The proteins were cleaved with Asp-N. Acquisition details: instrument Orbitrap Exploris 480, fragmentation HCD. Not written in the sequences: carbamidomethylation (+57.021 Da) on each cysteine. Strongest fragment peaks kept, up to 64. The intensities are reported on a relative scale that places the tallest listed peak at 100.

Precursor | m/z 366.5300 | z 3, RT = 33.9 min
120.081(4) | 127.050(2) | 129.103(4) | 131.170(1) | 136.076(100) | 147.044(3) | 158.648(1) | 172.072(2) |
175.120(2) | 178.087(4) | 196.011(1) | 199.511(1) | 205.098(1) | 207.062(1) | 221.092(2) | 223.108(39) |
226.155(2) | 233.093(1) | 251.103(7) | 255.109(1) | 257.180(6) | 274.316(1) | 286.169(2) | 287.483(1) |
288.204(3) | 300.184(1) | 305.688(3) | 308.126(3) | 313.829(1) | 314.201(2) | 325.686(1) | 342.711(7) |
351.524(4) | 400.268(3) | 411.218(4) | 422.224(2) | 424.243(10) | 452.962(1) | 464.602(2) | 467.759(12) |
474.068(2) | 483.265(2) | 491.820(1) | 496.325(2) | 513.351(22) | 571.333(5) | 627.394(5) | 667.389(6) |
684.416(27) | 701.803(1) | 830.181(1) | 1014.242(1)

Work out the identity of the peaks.
136.076 is Imm-Y | 172.072 is int(GN) | 221.092 is int(YG) | 223.108 is a2 | 226.155 is int(PK) | 233.093 is b2-H2O | 251.103 is b2 | 257.180 is y4++ | 288.204 is y2 | 305.688 is y5-NH3++ | 308.126 is int(SYG) | 314.201 is y5++ | 342.711 is y6++ | 424.243 is y7++ | 467.759 is y8++ | 496.325 is y4-NH3 | 513.351 is y4 | 627.394 is y5 | 667.389 is y6-NH3 | 684.416 is y6

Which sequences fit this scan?
YSYGNPKRI - confident

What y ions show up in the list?
y2, y4, y5, y6, y7 and y8.

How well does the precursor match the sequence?
The deviation from the calculated m/z of 366.5295 is +1.5 ppm.